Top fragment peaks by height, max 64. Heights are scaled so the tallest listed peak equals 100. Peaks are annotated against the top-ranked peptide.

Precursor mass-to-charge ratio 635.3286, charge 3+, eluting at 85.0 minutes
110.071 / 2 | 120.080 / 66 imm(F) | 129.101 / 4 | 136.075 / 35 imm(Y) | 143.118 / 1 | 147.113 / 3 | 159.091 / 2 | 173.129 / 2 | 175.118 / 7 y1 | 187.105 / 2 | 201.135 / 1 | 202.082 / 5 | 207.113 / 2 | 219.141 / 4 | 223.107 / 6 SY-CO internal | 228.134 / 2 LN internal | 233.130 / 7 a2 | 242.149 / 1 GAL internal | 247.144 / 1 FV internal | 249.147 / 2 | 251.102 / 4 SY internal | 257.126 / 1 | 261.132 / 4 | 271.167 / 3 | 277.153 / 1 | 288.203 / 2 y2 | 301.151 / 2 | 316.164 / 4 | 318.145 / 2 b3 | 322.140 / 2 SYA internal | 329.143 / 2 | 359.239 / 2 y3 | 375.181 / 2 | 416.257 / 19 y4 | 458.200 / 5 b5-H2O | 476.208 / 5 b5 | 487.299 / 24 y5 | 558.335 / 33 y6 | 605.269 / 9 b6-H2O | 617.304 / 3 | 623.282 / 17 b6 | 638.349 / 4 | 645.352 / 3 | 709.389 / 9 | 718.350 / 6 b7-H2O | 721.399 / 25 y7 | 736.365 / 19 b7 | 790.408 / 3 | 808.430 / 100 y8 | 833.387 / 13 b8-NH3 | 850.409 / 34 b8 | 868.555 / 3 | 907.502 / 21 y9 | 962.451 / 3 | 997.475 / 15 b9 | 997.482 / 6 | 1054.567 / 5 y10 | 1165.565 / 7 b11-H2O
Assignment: PYGGTFLNFVSYAAGALR (prob. 99%)
Modified residues: none; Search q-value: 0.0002; Measured neutral mass: 1902.964 Da

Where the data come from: Digestion protease: trypsin.